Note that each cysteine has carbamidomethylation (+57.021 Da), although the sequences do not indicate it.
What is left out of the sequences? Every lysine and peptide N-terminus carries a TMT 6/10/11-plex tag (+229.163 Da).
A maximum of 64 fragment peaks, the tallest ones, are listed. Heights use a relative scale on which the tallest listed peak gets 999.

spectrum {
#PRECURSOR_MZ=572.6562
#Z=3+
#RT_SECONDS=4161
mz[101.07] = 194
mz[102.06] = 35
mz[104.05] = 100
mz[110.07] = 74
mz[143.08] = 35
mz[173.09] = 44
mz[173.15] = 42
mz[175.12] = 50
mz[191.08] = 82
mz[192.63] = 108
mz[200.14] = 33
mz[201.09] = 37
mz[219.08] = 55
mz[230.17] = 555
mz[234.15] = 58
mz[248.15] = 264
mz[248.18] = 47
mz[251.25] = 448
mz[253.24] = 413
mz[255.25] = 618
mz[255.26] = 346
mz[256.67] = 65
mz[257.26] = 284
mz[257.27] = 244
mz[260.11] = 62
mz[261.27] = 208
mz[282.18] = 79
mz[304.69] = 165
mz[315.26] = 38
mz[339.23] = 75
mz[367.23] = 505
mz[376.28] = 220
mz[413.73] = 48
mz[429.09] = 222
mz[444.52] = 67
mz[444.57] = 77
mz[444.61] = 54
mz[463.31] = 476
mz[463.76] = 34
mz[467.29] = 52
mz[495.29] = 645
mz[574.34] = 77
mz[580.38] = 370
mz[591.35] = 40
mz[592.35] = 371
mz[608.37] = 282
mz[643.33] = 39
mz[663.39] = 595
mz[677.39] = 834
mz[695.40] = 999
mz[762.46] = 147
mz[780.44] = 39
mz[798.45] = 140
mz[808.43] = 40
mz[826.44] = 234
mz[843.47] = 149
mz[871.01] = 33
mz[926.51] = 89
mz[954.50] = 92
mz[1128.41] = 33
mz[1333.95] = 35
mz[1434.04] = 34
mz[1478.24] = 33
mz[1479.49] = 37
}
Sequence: HQISMQVAESK
Reliability: firm, 99%
Other contenders: none
Precursor mass error: +1.5 ppm; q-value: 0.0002; Observed mass: 1714.947 Da; Stretches of unproven order: none
Explained peaks:
101.07,Imm-Q
102.06,Imm-E
104.05,Imm-M
110.07,Imm-H
173.09,internal AE-CO
191.08,internal SM-CO
201.09,internal AE
219.08,internal SM
230.17,intact tag
248.15,b2^2+
260.11,internal MQ
304.69,b3^2+
339.23,a1
367.23,b1
376.28,y1
413.73,b5^2+
463.31,y2
467.29,a2
495.29,b2
574.34,y3-H2O
580.38,a3
591.35,b3-NH3
592.35,y3
608.37,b3
663.39,y4
677.39,b4-H2O
695.40,b4
762.46,y5
798.45,a5
808.43,b5-H2O
826.44,b5
926.51,a6
954.50,b6

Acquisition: Species of origin: Cyprinodon variegatus. The sample: run type: fraction series; material: liver; sex: male; TMT mix: 5 ethinyl estradiol 100 ng/L pools and 5 solvent control (DMSO) pools; time: 7 days exposure. Digestion was done with trypsin. Acquisition was done on LTQ Orbitrap Elite.